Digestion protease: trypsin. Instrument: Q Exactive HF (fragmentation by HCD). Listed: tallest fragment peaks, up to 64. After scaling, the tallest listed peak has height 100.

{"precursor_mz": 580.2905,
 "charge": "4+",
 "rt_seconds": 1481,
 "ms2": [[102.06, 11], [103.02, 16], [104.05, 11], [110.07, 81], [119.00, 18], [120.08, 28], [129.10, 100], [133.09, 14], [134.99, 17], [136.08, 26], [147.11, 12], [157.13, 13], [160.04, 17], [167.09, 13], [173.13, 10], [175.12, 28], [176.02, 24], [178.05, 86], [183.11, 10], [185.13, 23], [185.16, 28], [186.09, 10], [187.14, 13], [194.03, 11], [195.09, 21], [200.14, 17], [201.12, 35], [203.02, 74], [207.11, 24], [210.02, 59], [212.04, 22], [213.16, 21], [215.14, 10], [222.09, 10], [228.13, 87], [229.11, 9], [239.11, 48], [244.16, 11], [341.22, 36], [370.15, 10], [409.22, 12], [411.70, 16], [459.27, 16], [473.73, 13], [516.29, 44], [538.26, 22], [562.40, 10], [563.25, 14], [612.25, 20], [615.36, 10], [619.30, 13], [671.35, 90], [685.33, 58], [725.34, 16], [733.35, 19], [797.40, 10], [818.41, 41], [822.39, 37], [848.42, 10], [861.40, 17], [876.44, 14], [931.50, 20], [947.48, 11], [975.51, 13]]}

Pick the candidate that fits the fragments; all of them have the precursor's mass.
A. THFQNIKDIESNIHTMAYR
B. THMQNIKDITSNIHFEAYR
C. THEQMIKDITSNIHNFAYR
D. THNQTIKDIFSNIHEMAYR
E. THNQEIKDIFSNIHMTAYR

Option: B; peptide: THMQNIKDITSNIHFEAYR. In terms of matched b and y ions, the counts are 4 for A, 13 for B, 3 for C, 3 for D and 3 for E.

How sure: 99%
Marked peaks: 102.06 -> imm(E), 104.05 -> imm(M), 110.07 -> imm(H), 120.08 -> imm(F), 136.08 -> imm(Y), 175.12 -> y1, 239.11 -> b2, 370.15 -> b3, 409.22 -> y3, 411.70 -> y6^2, 538.26 -> y4, 612.25 -> b5, 619.30 -> y10^2, 685.33 -> y5, 725.34 -> b6, 733.35 -> y12^2, 797.40 -> y13^2, 822.39 -> y6